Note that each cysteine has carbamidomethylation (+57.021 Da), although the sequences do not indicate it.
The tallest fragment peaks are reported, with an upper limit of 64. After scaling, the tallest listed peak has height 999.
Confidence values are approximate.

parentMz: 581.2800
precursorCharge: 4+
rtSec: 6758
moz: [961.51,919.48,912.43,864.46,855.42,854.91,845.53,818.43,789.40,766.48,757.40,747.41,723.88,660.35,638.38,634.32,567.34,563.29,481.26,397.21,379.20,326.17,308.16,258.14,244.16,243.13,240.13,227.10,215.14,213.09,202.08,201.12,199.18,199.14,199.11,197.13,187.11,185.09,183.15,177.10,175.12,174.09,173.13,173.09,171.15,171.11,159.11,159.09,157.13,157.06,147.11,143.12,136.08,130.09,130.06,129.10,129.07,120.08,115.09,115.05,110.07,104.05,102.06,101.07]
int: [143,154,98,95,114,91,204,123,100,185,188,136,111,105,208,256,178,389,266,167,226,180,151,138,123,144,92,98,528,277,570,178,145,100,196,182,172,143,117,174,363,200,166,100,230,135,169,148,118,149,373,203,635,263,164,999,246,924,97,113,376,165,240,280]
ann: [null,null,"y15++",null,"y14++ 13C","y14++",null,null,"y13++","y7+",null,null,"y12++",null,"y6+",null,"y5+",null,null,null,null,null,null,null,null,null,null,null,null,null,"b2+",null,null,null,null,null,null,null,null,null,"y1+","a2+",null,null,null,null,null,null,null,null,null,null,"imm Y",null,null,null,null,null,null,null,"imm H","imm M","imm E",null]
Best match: NSVTPDMMEEMYKKAHAAIR 90%
Modifications: none | Monoisotopic mass: 2321.0966 Da | Bond coverage: 9 of 19 | Protein: Large ribosomal subunit protein uL18 (RPL5, P46777) | Protein positions: 229-248

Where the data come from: Sample origin: Homo sapiens. Proteolysis was carried out with trypsin. Note that fragmentation was by HCD.